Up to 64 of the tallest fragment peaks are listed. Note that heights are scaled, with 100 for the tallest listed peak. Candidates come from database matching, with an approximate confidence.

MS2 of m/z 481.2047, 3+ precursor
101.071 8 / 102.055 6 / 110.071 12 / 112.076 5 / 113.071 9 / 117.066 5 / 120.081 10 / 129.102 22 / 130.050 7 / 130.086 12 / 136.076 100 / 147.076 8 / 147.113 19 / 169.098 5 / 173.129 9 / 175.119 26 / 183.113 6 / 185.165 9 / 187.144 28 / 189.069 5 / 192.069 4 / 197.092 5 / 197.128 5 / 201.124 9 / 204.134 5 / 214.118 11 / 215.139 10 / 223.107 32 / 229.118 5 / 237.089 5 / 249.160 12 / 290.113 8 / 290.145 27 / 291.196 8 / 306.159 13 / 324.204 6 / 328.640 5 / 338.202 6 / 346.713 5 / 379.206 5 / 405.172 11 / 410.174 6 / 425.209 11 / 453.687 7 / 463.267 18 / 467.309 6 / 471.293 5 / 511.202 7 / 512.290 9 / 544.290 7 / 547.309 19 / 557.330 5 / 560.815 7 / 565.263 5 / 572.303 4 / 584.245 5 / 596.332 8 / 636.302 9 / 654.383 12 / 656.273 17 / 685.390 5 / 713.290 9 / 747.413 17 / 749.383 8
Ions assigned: 175.119 -> y1 +R, 290.145 -> y2 +D, 405.172 -> y3 +N[Deamidated], 656.273 -> y6 +GGH, 328.640 -> y6^2+, 410.174 -> y7^2+ +Y, 453.687 -> y8^2+ +S, 511.202 -> y9^2+ +D, 290.113 -> b3-H2O, 117.066 -> a2, 110.071 -> immonium H, 136.076 -> immonium Y
Candidates, best first: {"GSYIDSYGGHN[Deamidated]DR": "99%"}
Chemical formula: C60H84N18O24; Calculated monoisotopic mass: 1440.5906 Da; Matched intensity: 32%; Bond coverage: 7 of 12; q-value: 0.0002; Measured neutral mass: 1440.592 Da

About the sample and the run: Source organism: Drosophila melanogaster. The enzyme used for digestion was trypsin. Instrument used: Q Exactive. Fragmentation used: HCD.